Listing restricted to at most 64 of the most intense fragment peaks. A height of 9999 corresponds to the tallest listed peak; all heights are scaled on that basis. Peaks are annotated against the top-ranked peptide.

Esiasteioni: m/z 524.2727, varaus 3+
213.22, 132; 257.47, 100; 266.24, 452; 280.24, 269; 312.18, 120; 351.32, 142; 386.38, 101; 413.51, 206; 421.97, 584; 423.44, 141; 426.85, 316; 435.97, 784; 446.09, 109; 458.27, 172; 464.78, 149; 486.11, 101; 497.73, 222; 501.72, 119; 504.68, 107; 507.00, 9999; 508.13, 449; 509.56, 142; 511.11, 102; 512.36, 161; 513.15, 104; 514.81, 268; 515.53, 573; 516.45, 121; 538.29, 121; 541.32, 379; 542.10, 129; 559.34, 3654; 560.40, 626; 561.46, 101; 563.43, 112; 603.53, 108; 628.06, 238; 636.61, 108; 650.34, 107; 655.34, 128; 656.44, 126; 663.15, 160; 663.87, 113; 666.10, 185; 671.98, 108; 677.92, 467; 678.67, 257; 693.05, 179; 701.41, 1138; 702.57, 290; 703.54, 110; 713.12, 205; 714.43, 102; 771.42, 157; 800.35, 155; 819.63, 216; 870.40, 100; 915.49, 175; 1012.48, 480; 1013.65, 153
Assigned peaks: 280.24 [b5++]; 426.85 [b8-H2O++]; 435.97 [b8++]; 497.73 [y8-H2O++]; 507.00 [y8++]; 541.32 [b5-H2O]; 559.34 [b5]; 560.40 [b5 13C]; 701.41 [y5]; 702.57 [y5 13C]; 713.12 [b12++]; 1012.48 [y8]; 1013.65 [y8 13C]
First choice: TKDTIPDVYDYLK
Confidence: very high
PTMs: none; Formula: C72H111N15O24; Calculated mass: 1569.7926 Da; Precursor error: +2.3 ppm; Share of listed intensity explained: 69%; Bonds covered: 3 of 12; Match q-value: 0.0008

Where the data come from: The study's record names Bathymodiolus thermophilus and Bathymodiolus azoricus. Peptides were generated by digestion with trypsin. Fragment tolerance: 0.5 m/z.